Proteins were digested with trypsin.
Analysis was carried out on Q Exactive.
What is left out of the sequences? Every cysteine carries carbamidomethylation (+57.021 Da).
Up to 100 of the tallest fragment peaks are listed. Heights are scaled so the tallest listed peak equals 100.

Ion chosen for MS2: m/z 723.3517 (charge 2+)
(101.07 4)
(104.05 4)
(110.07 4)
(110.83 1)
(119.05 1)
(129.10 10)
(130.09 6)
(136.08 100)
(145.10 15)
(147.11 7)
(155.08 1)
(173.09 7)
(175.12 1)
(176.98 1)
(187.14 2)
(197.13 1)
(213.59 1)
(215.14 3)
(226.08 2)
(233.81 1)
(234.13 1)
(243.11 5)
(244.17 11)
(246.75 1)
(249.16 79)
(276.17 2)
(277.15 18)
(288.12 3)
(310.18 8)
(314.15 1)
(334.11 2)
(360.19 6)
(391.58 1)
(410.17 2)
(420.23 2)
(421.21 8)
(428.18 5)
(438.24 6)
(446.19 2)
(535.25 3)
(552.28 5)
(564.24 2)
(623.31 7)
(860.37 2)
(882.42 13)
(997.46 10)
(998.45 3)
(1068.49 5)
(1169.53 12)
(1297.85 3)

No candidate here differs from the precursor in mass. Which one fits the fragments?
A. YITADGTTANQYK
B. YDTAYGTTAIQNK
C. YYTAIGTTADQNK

Candidate A: YITADGTTANQYK. For the b and y ions, the match counts are 10 for A, 1 for B and 2 for C.

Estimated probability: 99%
Peaks accounted for:
ion	m/z
imm. Q	101.07
y1-H2O	129.10
y1-NH3	130.09
imm. Y	136.08
internal TA-CO	145.10
y1	147.11
internal TA-H2O	155.08
internal TA	173.09
internal IT-CO	187.14
internal IT-H2O	197.13
internal IT	215.14
internal NQ	243.11
a2	249.16
b2	277.15
internal TAD	288.12
y2	310.18
b3-H2O	360.19
y3-H2O	420.23
y3-NH3	421.21
y3	438.24
y4-NH3	535.25
y4	552.28
y5	623.31
y8	882.42
y9	997.46
y10	1068.49
y11	1169.53